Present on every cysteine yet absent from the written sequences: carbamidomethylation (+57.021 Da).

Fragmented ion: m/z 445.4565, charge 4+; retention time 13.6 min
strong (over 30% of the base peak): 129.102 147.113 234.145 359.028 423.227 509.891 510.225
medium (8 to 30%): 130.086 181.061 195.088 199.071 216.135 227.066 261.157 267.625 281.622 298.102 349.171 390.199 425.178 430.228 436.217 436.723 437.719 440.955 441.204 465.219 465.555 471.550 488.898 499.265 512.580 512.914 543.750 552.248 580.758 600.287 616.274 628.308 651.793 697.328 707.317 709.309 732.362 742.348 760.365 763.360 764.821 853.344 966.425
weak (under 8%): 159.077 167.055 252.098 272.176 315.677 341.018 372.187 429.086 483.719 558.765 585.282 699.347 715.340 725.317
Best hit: QDAAGHIERHAEDDSK (99%)
PTMs: none
Explained intensity: 45%
Organism: Homo sapiens
Residues the ladder does not order: Q1-D2, G5-H6, E8-D13
Assigned peaks:
- 129.102: y1-H2O
- 130.086: y1-NH3
- 147.113: y1
- 216.135: y2-H2O
- 227.066: b2-NH3
- 234.145: y2
- 281.622: b6-H2O²⁺
- 298.102: b3-NH3
- 349.171: y3
- 425.178: b5-H2O
- 440.955: parent-H2O⁴⁺
- 441.204: parent-NH3⁴⁺
- 465.219: y12³⁺
- 465.555: y12³⁺ 13C
- 488.898: y13³⁺
- 512.580: y14³⁺
- 512.914: y14³⁺ 13C
- 543.750: y9²⁺
- 585.282: b11-NH3²⁺
- 600.287: y10²⁺
- 697.328: y12²⁺
- 707.317: b13-NH3²⁺
- 764.821: b14-NH3²⁺

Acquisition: Sample: Homo sapiens. Recorded for this sample: strain: U2OS; treatment: hydroxyurea; time: 24 h; extract: His10-SUMO-2 conjugate purification (denaturing). Digest: trypsin. Peptide fragmentation: HCD.